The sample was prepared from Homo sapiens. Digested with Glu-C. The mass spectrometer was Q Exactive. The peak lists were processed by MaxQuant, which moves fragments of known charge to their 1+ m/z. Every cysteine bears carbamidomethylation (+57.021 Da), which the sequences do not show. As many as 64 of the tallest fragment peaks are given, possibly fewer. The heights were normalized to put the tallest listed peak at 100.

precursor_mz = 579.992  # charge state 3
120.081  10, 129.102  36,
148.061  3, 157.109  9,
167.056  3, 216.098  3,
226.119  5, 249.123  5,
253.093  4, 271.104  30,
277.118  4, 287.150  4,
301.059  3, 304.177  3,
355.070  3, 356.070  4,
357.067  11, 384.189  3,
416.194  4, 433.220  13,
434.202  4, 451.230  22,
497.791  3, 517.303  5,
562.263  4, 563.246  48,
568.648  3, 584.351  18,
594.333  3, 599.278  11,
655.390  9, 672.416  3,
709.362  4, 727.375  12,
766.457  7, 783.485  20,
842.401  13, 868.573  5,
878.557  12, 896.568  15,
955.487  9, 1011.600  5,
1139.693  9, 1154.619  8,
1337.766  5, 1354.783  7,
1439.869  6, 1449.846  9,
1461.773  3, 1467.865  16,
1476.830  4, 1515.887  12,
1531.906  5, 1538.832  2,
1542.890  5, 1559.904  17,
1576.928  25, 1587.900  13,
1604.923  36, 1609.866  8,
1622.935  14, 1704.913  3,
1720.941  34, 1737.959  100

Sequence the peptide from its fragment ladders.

For the precursor at m/z 579.992 in charge state 3+, the neutral mass is 1736.954 Da.

y fragments, read from the C-terminus, starting with one water and one proton (19.018):
y2 271.104: +252.086 = perhaps D + H (order unknown)
y3 384.189: +113.085 = L/I
y5 599.278: +215.089 = perhaps N + T, or Q + S (order unknown)
y6 727.375: +128.097 = K
y7 842.401: +115.026 = D
y8 955.487: +113.086 = L/I
y10 1154.619: +199.132 = perhaps A + K (order unknown)
y ion 1538.832: +384.213 = an unread stretch
y ion 1609.866: +71.034 = A
The last y ion falls 128.10 short of MH+, which corresponds to K

With a proton (1.007) as the starting point, the b ladder from the N-terminus reads:
b ion 584.351: +583.344 = an unread stretch
b ion 655.390: +71.039 = A
b ion 783.485: +128.095 = K
b ion 896.568: +113.083 = L/I
b ion 1011.600: +115.032 = D
b ion 1139.693: +128.093 = K
b ion 1354.783: +215.090 = perhaps N + T, or Q + S (order unknown)
b ion 1467.865: +113.082 = L/I
b ion 1604.923: +137.058 = H
Subtracting water and the last b ion from MH+: 115.03 = D

Putting the steps together: KA[384.213]AKLDK[215.090]LHD. This is not a full sequence. L stands for leucine or isoleucine, which have the same mass.

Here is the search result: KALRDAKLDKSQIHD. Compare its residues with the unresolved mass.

The gap of 384.213 is LRD, calculated 384.212.
The gap of 215.090 is SQ, calculated 215.091.
Its calculated mass is 1736.953 Da, and the precursor gives 1736.954.

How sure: very high, 99%
Annotation: 253.093 y2-H2O, 271.104 y2, 384.189 y3, 497.791 b9-NH3^2+, 584.351 b5, 599.278 y5, 655.390 b6, 709.362 y6-H2O, 727.375 y6, 766.457 b7-NH3, 783.485 b7, 842.401 y7, 868.573 a8, 878.557 b8-H2O, 896.568 b8, 955.487 y8, 1011.600 b9, 1139.693 b10, 1154.619 y10, 1337.766 b12-NH3, 1354.783 b12, 1439.869 a13, 1449.846 b13-H2O, 1467.865 b13, 1538.832 y13, 1576.928 a14, 1587.900 b14-NH3, 1604.923 b14, 1609.866 y14, 1737.959 precursor